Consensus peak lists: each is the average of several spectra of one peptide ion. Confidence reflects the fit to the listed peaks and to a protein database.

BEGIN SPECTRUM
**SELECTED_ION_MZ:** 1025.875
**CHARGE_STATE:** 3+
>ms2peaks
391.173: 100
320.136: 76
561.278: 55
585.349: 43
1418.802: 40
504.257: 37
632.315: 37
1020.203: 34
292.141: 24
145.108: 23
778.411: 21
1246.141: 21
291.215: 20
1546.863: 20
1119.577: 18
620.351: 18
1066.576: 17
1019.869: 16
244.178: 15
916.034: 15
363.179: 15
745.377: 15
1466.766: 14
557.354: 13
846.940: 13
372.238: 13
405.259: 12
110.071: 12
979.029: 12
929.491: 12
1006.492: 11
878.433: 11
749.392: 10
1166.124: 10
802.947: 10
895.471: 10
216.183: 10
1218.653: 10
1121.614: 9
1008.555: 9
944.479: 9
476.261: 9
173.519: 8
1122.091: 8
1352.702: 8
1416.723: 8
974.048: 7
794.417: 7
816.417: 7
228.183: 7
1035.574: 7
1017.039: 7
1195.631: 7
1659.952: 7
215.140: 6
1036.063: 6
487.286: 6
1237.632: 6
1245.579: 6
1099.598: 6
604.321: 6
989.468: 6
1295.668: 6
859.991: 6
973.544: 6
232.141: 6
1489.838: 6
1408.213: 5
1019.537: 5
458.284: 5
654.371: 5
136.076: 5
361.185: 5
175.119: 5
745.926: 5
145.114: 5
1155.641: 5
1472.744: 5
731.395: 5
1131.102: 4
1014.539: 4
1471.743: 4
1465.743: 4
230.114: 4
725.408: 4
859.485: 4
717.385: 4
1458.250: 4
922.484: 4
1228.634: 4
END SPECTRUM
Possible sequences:
#1 (itraq4)-VQNVC(cam)AQGEDILNK(itraq4)VLQEESQNK(itraq4) [99%]
PTMs: an iTRAQ 4-plex tag on the N-terminus, carbamidomethylation on C5, an iTRAQ 4-plex tag on K14 and an iTRAQ 4-plex tag on K23 | Elemental formula: C121[13C]9H219N36[15N]3O44S | Theoretical neutral mass: 3074.6032 Da | Matched intensity: 45% | Stretches of unproven order: G8-E9, S20-Q21
Interpreted peaks: intact tag 145.108; a1 216.183; b1 244.178; y1 291.215; b2 372.238; y2 405.259; a3 458.284; a4 557.354; b4 585.349; y4 620.351; a5 717.385; b5 745.377; y10^2 745.926; y5 749.392; y11^2 802.947; b6 816.417; y12^2 859.485; y12^2 13C 859.991; y6 878.433; y13^2 916.034; b14^2 929.491; b7 944.479; y14^2 973.544; y14^2 13C 974.048; b15^2 979.029; y7-NH3 989.468; y7 1006.492; precursor-H2O^3 1019.869; precursor-NH3^3 1020.203; b16^2 1035.574; b16^2 13C 1036.063; y16^2 1066.576; b17^2 1099.598; y8 1119.577; y17-NH3^2 1122.091; y18^2 1166.124; y9 1218.653; b19^2 1228.634; y19-NH3^2 1237.632; b10 1245.579; y19^2 1246.141; y20^2 1295.668; y21^2 1352.702; y22-NH3^2 1408.213; y22^2 1416.723; b12 1471.743; b12 13C 1472.744

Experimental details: Species of origin: Plasmodium falciparum. Fragmentation was carried out by HCD.